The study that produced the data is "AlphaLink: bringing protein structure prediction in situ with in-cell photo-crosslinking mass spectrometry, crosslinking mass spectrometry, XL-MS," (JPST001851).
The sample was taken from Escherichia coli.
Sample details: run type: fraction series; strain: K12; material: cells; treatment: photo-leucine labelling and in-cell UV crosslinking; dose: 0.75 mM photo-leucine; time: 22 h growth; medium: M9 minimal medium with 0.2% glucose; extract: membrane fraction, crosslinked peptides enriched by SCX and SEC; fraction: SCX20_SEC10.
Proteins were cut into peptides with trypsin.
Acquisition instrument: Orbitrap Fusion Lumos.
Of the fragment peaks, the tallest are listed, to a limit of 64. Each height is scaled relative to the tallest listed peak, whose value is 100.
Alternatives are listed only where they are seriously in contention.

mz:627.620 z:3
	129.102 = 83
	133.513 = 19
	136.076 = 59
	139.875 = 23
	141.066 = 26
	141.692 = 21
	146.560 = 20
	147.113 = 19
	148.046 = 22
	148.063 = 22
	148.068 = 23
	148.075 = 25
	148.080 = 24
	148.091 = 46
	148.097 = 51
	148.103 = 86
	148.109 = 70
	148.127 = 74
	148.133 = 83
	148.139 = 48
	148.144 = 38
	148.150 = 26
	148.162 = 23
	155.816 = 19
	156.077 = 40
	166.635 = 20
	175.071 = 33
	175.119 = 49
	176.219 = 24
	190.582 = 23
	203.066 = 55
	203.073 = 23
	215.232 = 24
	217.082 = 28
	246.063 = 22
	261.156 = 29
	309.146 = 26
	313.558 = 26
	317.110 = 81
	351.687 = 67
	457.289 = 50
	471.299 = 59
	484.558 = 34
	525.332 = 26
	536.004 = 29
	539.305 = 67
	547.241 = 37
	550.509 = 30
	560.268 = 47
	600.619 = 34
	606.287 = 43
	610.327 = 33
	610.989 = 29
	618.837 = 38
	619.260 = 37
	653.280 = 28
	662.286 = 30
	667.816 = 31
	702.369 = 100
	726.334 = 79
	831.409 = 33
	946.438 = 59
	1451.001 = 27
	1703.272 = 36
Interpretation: SDNLKTEM[Oxidation]DEYIRNH
Chance of being right: 99%
Could also be: none
Modified residues: oxidation on M8
Chemical formula: C77H121N23O30S
Explained intensity: 34%
Cleavages seen: 10 of 14
Protein match: PTS system glucose-specific EIICB component (ptsG, P69788)
Observed mass: 1879.838 Da
Residues the ladder does not order: S1-D2, T6-E7, I12-N14
Matched peaks: 156.08: y1, 539.31: y4, 702.37: y5, 351.69: y5²⁺, 831.41: y6, 946.44: y7, 547.24: y8²⁺, 662.29: y10²⁺, 726.33: y11²⁺, 560.27: y13³⁺, 203.07: b2, 317.11: b3, 653.28: y10-H2O²⁺, 175.07: a2, 606.29: p-CH4SO³⁺, 136.08: immonium Y